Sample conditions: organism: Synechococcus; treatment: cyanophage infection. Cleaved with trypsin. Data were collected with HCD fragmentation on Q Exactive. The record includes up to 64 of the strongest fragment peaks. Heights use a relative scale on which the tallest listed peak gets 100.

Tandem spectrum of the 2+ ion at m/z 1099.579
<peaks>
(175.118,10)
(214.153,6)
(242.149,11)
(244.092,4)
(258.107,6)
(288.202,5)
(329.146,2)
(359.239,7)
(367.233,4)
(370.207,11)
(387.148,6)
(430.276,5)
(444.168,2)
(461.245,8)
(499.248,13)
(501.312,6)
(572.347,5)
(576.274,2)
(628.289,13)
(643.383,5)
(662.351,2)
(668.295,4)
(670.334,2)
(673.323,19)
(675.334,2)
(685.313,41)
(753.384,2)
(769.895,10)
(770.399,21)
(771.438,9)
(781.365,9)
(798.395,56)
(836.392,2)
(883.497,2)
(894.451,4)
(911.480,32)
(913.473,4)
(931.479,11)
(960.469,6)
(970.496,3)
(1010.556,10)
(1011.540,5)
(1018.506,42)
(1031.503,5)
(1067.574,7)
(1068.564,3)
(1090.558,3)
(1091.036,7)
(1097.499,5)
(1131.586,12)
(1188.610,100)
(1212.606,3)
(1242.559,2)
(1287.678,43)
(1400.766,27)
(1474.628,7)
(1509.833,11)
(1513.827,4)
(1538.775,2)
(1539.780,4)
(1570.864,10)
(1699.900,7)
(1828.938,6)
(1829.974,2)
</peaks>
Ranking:
1. [Carbamidomethyl]-LAQEEGLLVGISC[Carbamidomethyl]GAAAAAAIR (prob. 75%)
2. something unlisted (prob. 25%)
Observed mass: 2197.143 Da
Matched peaks: {"175.118": "y1", "214.153": "a2", "242.149": "b2", "258.107": "internal-QE", "288.202": "y2", "329.146": "internal-AQE", "359.239": "y3", "370.207": "b3", "387.148": "internal-QEE", "430.276": "y4", "444.168": "internal-QEEG", "499.248": "b4", "501.312": "y5", "572.347": "y6", "628.289": "b5", "643.383": "y7", "685.313": "b6", "770.399": "a7", "771.438": "y9", "781.365": "b7-17", "798.395": "b7", "894.451": "b8-17", "911.480": "b8", "931.479": "y10", "970.496": "y20-17(2+)", "1010.556": "b9", "1018.506": "y11", "1067.574": "b10", "1131.586": "y12", "1188.610": "y13", "1287.678": "y14", "1400.766": "y15", "1570.864": "y17", "1699.900": "y18", "1828.938": "y19"}